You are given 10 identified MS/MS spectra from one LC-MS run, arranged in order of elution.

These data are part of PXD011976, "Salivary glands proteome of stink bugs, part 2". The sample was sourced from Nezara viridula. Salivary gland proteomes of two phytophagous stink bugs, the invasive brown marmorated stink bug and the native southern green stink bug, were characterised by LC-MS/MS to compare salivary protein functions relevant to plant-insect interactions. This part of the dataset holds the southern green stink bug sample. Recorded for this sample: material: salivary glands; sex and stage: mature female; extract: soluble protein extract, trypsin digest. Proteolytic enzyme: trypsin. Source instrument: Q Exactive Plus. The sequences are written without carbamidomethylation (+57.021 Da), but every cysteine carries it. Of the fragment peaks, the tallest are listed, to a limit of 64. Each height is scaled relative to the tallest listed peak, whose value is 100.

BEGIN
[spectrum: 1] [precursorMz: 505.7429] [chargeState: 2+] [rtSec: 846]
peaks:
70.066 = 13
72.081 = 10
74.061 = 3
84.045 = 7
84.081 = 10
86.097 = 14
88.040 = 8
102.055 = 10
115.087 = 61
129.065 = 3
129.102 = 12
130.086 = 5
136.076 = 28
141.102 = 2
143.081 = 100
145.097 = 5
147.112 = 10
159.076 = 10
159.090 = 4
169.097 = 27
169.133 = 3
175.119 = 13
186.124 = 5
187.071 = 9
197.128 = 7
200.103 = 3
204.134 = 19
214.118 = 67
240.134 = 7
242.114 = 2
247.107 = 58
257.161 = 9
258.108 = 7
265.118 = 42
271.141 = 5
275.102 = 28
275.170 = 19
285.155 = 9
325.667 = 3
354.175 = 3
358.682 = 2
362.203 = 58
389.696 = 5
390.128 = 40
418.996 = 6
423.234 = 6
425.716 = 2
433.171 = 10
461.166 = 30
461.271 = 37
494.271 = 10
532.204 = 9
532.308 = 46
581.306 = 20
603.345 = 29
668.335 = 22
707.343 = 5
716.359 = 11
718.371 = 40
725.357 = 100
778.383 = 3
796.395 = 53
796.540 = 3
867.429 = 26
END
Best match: EYDAAVSAGK
Confidence: confident, 99%
Fragment assignments: [(72.081, "Imm-V"), (84.045, "Imm-E-H2O"), (84.081, "Imm-K-NH3"), (88.040, "Imm-D"), (102.055, "a1"), (129.102, "y1-H2O"), (130.086, "y1-NH3"), (136.076, "Imm-Y"), (147.112, "y1"), (186.124, "y2-H2O"), (204.134, "y2"), (257.161, "y3-H2O"), (258.108, "int. DAA"), (265.118, "a2"), (275.102, "b2-H2O"), (275.170, "y3"), (362.203, "y4"), (390.128, "b3-H2O"), (461.166, "b4-H2O"), (461.271, "y5"), (532.204, "b5-H2O"), (532.308, "y6"), (603.345, "y7"), (718.371, "y8")]
Probable co-eluting peptide: AAAAGSSATFR, 2+, precursor 505.26. Ions: b2 143.081, y1 175.119, b3 214.118, b4 285.155, y3 423.234, y4 494.271, y5 581.306, y6 668.335, y7 725.357, y8 796.395, y9 867.429

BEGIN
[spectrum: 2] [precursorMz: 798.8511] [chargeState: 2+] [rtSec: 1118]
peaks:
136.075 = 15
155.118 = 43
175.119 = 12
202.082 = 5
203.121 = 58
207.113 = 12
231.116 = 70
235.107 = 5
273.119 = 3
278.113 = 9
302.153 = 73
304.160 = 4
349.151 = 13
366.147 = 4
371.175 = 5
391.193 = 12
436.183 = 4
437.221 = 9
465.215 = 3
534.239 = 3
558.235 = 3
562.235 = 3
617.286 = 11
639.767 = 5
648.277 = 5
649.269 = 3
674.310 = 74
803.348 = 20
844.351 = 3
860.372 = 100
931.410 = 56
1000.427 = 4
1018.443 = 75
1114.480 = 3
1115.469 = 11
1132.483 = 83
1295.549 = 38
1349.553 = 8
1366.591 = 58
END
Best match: VMAYNSAGEGPESER
Confidence: confident, 99%
Fragment assignments: [(136.075, "Imm-Y"), (175.119, "y1"), (202.082, "int. NS"), (203.121, "a2"), (207.113, "int. AY-CO"), (231.116, "b2"), (235.107, "int. AY"), (273.119, "int. NSA"), (278.113, "int. YN"), (302.153, "b3"), (304.160, "y2"), (349.151, "int. AYN"), (366.147, "int. MAY"), (391.193, "y3"), (436.183, "int. AYNS"), (437.221, "a4"), (465.215, "b4"), (558.235, "y11-NH3++"), (562.235, "b5-NH3"), (617.286, "y5"), (639.767, "y12-NH3++"), (648.277, "y12++"), (649.269, "b6-NH3"), (674.310, "y6"), (803.348, "y7"), (860.372, "y8"), (931.410, "y9"), (1000.427, "y10-H2O"), (1018.443, "y10"), (1114.480, "y11-H2O"), (1132.483, "y11"), (1295.549, "y12"), (1349.553, "y13-NH3"), (1366.591, "y13")]

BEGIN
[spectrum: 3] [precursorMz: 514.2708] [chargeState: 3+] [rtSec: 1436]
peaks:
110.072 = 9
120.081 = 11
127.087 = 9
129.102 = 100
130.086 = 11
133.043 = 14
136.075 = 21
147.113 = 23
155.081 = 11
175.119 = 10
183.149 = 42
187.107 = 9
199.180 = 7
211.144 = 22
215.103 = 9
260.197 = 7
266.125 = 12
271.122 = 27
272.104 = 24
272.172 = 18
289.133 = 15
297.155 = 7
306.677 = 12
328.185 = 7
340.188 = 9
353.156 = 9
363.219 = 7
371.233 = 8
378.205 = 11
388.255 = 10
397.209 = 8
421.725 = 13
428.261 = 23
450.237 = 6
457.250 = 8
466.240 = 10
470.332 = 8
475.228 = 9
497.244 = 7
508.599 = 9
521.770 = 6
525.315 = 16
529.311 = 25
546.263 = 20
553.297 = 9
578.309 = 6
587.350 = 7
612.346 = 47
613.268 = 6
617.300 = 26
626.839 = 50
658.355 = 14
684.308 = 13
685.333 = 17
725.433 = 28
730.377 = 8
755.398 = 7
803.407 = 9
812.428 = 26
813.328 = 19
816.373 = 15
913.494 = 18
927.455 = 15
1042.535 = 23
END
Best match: CKPIEGMLSHQLK
Confidence: confident, 99%
Fragment assignments: [(110.072, "Imm-H"), (129.102, "y1-H2O"), (130.086, "y1-NH3"), (133.043, "a1"), (147.113, "y1"), (183.149, "int. PI-CO"), (211.144, "int. PI"), (260.197, "y2"), (271.122, "b2-H2O"), (272.104, "b2-NH3"), (289.133, "b2"), (306.677, "y5++"), (340.188, "int. PIE"), (353.156, "int. SHQ"), (363.219, "y6++"), (371.233, "y3-NH3"), (388.255, "y3"), (397.209, "int. PIEG"), (457.250, "y8++"), (466.240, "int. LSHQ"), (508.599, "p-NH3+++"), (521.770, "y9++"), (525.315, "y4"), (578.309, "y10++"), (612.346, "y5"), (626.839, "y11++"), (685.333, "b6"), (725.433, "y6"), (816.373, "b7"), (913.494, "y8"), (1042.535, "y9")]
Probable co-eluting peptide: HQAFEAELAANADR, 3+, precursor 514.92. Ions: y1 175.119, b2 266.125, y4 475.228, y5 546.263, y6 617.300, b6 684.308

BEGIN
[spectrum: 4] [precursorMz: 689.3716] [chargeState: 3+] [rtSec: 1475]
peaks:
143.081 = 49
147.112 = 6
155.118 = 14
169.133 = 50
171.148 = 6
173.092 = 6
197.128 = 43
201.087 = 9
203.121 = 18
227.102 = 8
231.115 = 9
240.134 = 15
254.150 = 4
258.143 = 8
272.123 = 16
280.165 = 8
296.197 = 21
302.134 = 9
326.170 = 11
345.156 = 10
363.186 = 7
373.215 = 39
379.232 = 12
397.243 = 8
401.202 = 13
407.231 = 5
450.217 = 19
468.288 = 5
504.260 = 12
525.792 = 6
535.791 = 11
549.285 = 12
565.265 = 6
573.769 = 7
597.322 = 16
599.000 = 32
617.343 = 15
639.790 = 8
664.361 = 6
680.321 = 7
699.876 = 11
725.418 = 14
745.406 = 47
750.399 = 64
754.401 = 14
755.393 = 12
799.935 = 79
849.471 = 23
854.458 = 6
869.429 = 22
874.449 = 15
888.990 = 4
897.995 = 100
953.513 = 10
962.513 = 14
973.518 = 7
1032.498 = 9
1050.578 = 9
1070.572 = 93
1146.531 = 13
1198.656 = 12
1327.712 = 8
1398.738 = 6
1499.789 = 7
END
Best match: AAEPVVTAEKPVEPVVSSEK
Confidence: confident, 99%
Fragment assignments: [(143.081, "b2"), (147.112, "y1"), (169.133, "int. PV-CO"), (173.092, "y3-H2O++"), (197.128, "int. PV"), (201.087, "int. AE"), (227.102, "int. EP"), (258.143, "y2-H2O"), (272.123, "b3"), (296.197, "int. PVV"), (302.134, "int. TAE"), (326.170, "int. EPV"), (363.186, "y3"), (397.243, "int. PVVT"), (401.202, "int. VTAE"), (450.217, "y4"), (535.791, "y10++"), (549.285, "y5"), (597.322, "int. PVVTAE"), (599.000, "y17+++"), (664.361, "y12++"), (699.876, "y13++"), (745.406, "y7"), (750.399, "y14++"), (799.935, "y15++"), (849.471, "y16++"), (874.449, "y8"), (888.990, "y17-H2O++"), (897.995, "y17++"), (953.513, "y18-H2O++"), (962.513, "y18++"), (973.518, "y9"), (1070.572, "y10"), (1198.656, "y11"), (1327.712, "y12"), (1398.738, "y13"), (1499.789, "y14")]

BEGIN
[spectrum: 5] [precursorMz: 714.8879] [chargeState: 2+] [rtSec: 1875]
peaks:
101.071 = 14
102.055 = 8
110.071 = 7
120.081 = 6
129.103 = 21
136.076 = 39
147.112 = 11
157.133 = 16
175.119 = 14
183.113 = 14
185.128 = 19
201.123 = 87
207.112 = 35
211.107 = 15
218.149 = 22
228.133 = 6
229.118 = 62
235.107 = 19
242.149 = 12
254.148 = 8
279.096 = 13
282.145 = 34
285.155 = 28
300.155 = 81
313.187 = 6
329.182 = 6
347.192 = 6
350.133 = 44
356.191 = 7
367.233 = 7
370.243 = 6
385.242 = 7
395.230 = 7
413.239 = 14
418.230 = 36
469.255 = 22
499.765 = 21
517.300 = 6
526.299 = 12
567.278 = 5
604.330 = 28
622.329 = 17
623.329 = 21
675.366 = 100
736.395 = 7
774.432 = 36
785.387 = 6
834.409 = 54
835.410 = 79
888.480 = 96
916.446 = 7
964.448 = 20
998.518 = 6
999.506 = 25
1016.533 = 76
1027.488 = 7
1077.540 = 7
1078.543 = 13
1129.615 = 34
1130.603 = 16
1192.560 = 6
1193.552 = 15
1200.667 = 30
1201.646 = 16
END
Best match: EVALQNVASVAEAK
Confidence: confident, 99%
Fragment assignments: [(101.071, "Imm-Q"), (102.055, "a1"), (129.103, "y1-H2O"), (147.112, "y1"), (157.133, "int. AL-CO"), (185.128, "int. AL"), (201.123, "a2"), (211.107, "b2-H2O"), (218.149, "y2"), (229.118, "b2"), (242.149, "int. LQ"), (282.145, "b3-H2O"), (285.155, "int. NVA"), (300.155, "b3"), (313.187, "int. ALQ"), (329.182, "y3-H2O"), (347.192, "y3"), (356.191, "int. LQN"), (385.242, "a4"), (395.230, "b4-H2O"), (413.239, "b4"), (418.230, "y4"), (499.765, "y10-H2O++"), (517.300, "y5"), (604.330, "y6"), (675.366, "y7"), (736.395, "b7-H2O"), (774.432, "y8"), (888.480, "y9"), (998.518, "y10-H2O"), (999.506, "y10-NH3"), (1016.533, "y10"), (1129.615, "y11"), (1200.667, "y12")]

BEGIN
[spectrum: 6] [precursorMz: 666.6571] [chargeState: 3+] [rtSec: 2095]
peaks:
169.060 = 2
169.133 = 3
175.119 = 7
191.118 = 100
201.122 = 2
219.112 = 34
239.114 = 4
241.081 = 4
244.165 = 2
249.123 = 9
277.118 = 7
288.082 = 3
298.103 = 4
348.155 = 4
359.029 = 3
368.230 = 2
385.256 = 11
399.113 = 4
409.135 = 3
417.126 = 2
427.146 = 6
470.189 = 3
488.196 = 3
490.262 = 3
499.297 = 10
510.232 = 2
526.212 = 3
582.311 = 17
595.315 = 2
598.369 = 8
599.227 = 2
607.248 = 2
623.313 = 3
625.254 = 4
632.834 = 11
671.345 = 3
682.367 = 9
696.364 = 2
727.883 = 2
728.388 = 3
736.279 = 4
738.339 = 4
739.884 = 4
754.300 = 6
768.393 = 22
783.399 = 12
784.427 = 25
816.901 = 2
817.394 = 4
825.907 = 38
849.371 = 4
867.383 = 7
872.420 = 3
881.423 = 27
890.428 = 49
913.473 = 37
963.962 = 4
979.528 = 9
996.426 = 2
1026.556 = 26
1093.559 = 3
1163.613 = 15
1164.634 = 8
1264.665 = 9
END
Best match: AFEDGDVTHIEGEVNPIR
Confidence: confident, 99%
Fragment assignments: [(175.119, "y1"), (191.118, "a2"), (201.122, "int. VT"), (219.112, "b2"), (239.114, "int. TH"), (249.123, "int. FE-CO"), (277.118, "int. FE"), (288.082, "int. DGD"), (348.155, "b3"), (368.230, "y3-NH3"), (385.256, "y3"), (417.126, "int. EDGD"), (499.297, "y4"), (582.311, "y10++"), (598.369, "y5"), (632.834, "y11++"), (682.367, "y12++"), (739.884, "y13++"), (768.393, "y14++"), (784.427, "y7"), (816.901, "y15-H2O++"), (817.394, "y15-NH3++"), (825.907, "y15++"), (881.423, "y16-H2O++"), (890.428, "y16++"), (913.473, "y8"), (963.962, "y17++"), (1026.556, "y9"), (1163.613, "y10"), (1264.665, "y11")]

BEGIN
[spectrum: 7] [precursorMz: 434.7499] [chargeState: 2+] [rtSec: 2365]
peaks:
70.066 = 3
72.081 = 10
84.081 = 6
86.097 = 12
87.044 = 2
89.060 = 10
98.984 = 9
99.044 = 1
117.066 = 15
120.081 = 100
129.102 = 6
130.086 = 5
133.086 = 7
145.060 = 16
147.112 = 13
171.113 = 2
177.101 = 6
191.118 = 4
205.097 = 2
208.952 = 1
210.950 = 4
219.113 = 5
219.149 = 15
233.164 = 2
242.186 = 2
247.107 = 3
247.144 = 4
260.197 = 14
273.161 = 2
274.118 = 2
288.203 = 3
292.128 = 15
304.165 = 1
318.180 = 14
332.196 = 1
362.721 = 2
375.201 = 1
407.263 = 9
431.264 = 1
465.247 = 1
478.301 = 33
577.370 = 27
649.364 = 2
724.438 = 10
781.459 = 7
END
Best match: SGFVAFLK
Confidence: confident, 99%
Fragment assignments: [(72.081, "Imm-V"), (84.081, "Imm-K-NH3"), (86.097, "Imm-L/I"), (117.066, "a2"), (120.081, "Imm-F"), (129.102, "y1-H2O"), (130.086, "y1-NH3"), (145.060, "b2"), (147.112, "y1"), (171.113, "int. VA"), (177.101, "int. GF-CO"), (191.118, "int. AF-CO"), (205.097, "int. GF"), (219.113, "int. AF"), (219.149, "int. FV-CO"), (242.186, "y2-H2O"), (247.144, "int. FV"), (260.197, "y2"), (274.118, "b3-H2O"), (292.128, "b3"), (304.165, "int. GFV"), (318.180, "int. FVA"), (332.196, "int. AFL"), (362.721, "y6++"), (375.201, "int. GFVA"), (407.263, "y3"), (431.264, "int. VAFL"), (465.247, "int. FVAF"), (478.301, "y4"), (577.370, "y5"), (724.438, "y6"), (781.459, "y7")]

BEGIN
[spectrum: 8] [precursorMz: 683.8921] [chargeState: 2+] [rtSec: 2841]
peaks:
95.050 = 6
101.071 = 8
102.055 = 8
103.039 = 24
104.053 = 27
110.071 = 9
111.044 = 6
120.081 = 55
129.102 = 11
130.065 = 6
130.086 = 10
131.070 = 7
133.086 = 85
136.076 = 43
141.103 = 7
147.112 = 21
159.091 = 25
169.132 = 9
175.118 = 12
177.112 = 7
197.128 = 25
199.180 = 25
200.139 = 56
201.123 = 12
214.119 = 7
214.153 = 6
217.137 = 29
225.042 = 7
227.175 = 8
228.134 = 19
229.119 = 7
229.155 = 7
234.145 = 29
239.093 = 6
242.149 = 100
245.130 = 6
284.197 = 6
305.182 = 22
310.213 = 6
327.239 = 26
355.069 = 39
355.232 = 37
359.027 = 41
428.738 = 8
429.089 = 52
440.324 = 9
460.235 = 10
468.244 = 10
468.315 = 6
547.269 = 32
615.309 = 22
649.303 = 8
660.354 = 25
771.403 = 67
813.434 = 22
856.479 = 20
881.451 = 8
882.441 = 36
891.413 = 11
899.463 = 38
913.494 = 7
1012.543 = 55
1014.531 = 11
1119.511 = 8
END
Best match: AGLLLQGVFYASK
Confidence: confident, 99%
Fragment assignments: [(101.071, "a2"), (120.081, "Imm-F"), (129.102, "y1-H2O"), (130.086, "y1-NH3"), (136.076, "Imm-Y"), (147.112, "y1"), (199.180, "int. LL-CO"), (214.153, "a3"), (227.175, "int. LL"), (234.145, "y2"), (242.149, "b3"), (284.197, "int. GLL"), (305.182, "y3"), (327.239, "a4"), (355.232, "b4"), (440.324, "a5"), (468.244, "y4"), (468.315, "b5"), (615.309, "y5"), (771.403, "y7"), (881.451, "y8-H2O"), (882.441, "y8-NH3"), (899.463, "y8"), (1012.543, "y9")]

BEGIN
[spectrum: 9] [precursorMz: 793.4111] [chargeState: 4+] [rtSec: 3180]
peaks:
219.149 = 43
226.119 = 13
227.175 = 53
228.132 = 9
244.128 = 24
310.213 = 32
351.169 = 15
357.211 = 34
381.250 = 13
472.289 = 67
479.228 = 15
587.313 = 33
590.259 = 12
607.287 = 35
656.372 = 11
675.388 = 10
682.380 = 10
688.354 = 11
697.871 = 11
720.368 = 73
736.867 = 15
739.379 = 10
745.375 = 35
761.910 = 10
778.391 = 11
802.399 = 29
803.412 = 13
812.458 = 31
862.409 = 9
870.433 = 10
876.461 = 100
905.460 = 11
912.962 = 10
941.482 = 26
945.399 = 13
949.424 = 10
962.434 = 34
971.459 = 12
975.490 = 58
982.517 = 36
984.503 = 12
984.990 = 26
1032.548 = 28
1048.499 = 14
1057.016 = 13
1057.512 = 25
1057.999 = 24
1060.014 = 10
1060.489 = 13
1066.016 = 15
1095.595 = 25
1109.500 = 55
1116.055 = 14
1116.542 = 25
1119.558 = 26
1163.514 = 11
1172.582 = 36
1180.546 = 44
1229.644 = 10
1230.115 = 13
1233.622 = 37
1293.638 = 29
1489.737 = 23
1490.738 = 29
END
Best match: DKIPEVTQALSETVANQINSGVGVIQQGM[+15.9949]K
Confidence: probable, 90%
Fragment assignments: [(226.119, "b2-H2O"), (244.128, "b2"), (351.169, "y3"), (357.211, "b3"), (479.228, "y4"), (590.259, "y5-NH3"), (607.287, "y5"), (656.372, "y6-CH4SO"), (682.380, "b6"), (697.871, "b13-H2O++"), (720.368, "y6"), (802.399, "y7-NH3"), (812.458, "y8-CH4SO"), (876.461, "y8"), (912.962, "b17++"), (982.517, "b9"), (1032.548, "y10"), (1095.595, "b10"), (1233.622, "y12")]

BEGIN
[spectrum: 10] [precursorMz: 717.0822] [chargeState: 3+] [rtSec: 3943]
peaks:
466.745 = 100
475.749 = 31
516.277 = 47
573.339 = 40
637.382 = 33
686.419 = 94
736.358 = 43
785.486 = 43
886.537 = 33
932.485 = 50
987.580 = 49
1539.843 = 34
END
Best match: HIDEQILTVLTTVIVNNVK
Confidence: probable, 90%
Fragment assignments: [(466.745, "b8-H2O++"), (475.749, "b8++"), (516.277, "b9-H2O++"), (573.339, "y5"), (686.419, "y6"), (736.358, "b6"), (785.486, "y7"), (886.537, "y8"), (932.485, "b8-H2O"), (987.580, "y9")]